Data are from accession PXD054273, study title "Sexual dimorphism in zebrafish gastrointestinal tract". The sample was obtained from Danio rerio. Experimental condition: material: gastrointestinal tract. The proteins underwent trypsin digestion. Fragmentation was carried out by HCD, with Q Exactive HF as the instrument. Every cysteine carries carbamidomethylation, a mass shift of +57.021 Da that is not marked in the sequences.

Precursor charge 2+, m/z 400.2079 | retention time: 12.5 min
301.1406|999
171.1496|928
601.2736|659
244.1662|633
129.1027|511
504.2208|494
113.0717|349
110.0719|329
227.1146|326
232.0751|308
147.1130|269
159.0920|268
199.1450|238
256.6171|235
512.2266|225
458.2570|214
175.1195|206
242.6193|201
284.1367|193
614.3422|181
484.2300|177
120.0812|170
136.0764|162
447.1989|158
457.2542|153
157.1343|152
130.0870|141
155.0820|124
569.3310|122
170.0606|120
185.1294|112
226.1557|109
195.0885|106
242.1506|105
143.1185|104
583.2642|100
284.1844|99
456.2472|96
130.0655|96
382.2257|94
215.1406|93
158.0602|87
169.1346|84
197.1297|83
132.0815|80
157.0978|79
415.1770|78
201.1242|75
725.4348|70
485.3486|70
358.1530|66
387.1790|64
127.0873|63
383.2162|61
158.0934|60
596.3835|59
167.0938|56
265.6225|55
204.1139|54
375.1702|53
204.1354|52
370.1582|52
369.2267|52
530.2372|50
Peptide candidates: {"VVPGYGHA": "99%"}
PTMs: none; Mass error: -1.5 ppm; Bond coverage: 5 of 7; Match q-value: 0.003; Organism: Danio rerio; Observed mass: 798.401 Da; Peptide ends: one end was not made by the enzyme
Annotation:
| m/z | ion |
|---|---|
| 110.0719 | H immonium |
| 136.0764 | Y immonium |
| 171.1496 | a2 |
| 199.1450 | b2 |
| 227.1146 | y2 |
| 284.1367 | y3 |
| 301.1406 | y6++ |
| 358.1530 | internal-YGH |
| 447.1989 | y4 |
| 504.2208 | y5 |
| 512.2266 | internal-PGYGH |
| 601.2736 | y6 |